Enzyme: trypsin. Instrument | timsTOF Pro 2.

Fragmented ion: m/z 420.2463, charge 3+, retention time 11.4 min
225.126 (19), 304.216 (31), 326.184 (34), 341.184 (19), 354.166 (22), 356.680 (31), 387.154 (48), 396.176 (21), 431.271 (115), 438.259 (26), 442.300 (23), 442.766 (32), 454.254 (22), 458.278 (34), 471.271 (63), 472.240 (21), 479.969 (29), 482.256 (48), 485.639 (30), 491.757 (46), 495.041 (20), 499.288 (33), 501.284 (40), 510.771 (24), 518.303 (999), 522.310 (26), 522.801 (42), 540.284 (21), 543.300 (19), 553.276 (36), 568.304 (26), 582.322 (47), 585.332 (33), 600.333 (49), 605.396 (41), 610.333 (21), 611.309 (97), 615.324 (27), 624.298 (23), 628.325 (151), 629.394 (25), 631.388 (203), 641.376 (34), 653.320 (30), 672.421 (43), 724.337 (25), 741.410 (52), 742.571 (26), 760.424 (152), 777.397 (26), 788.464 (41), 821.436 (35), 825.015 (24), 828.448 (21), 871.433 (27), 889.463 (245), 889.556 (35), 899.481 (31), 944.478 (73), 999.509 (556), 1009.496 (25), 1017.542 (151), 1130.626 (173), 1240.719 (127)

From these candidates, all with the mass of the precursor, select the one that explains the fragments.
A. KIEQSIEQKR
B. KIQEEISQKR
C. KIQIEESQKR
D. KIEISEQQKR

Answer: B
Matched ions (b and y): 6 for A, 11 for B, 7 for C and 4 for D.

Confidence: probable, 90%
Ion assignments:
518.30 y4
999.51 y8-H2O
889.46 y7
631.39 y5
1130.63 y9
760.42 y6
628.33 b5
1017.54 y8
431.27 y3
611.31 b5-NH3
741.41 b6
600.33 a5
482.26 b4-NH3
501.28 y4-NH3
499.29 b4
828.45 b7